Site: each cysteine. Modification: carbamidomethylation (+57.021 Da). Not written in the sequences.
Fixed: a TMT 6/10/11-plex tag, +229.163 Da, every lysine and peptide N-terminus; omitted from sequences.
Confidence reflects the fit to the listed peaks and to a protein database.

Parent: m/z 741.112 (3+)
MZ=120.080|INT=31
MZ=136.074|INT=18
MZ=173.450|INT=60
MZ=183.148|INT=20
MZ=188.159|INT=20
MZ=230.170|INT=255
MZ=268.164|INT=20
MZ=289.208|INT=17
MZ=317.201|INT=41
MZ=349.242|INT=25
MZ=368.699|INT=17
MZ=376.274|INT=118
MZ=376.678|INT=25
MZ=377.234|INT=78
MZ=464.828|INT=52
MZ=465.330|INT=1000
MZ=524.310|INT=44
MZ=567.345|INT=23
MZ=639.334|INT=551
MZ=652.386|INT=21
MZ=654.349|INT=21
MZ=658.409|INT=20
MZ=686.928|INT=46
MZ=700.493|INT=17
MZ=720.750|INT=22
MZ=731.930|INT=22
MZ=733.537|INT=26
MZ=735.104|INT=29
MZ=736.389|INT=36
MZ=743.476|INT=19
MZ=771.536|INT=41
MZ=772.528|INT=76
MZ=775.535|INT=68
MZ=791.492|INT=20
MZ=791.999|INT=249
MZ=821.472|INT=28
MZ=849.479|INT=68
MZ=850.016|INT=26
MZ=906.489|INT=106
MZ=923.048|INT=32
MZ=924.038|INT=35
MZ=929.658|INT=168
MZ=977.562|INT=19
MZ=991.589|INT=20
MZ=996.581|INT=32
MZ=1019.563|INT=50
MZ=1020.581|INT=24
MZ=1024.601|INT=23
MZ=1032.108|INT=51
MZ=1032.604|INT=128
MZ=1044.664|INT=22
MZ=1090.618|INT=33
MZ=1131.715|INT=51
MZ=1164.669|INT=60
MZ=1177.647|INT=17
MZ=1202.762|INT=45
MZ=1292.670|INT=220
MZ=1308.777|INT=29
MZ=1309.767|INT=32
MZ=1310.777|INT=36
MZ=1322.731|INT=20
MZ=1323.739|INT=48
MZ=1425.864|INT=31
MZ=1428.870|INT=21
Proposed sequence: FFDPLGLASDPVKK - confident, 99%
Chemical formula: C97[13C]12H172N19[15N]3O26
Calculated mass: 2220.3127 Da
Intensity explained: 73%
Backbone bonds with an ion: 12 of 13
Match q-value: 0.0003
Organism: Arabidopsis thaliana
Order not shown by the fragments: P11-V12
Fragment assignments: 120.080 = Imm-F; 230.170 = cleaved tag; 268.164 = internal PLG; 349.242 = a1; 376.274 = y1; 377.234 = b1; 465.330 = y4++; 524.310 = b2; 639.334 = b3; 658.409 = y8++; 686.928 = y9++; 733.537 = y2; 735.104 = prec-H2O+++; 736.389 = b4; 743.476 = y10++; 791.999 = y11++; 821.472 = a5; 849.479 = b5; 906.489 = b6; 923.048 = y13++; 929.658 = y4; 1019.563 = b7; 1044.664 = y5; 1090.618 = b8; 1131.715 = y6; 1177.647 = b9; 1202.762 = y7; 1292.670 = b10

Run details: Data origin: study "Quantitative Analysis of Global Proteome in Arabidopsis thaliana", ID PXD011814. The sample under study is from Arabidopsis thaliana. Liquid nitrogen grinding, urea lysis, TCA precipitation, trypsin digestion, TMT 6-plex labelling, high pH RP-HPLC into 18 fractions, nanoLC-MS/MS on Q Exactive with EASY-nLC 1000. Sample details: material: seedling. Proteolysis was carried out with trypsin. Spectra were recorded on Q Exactive using HCD fragmentation.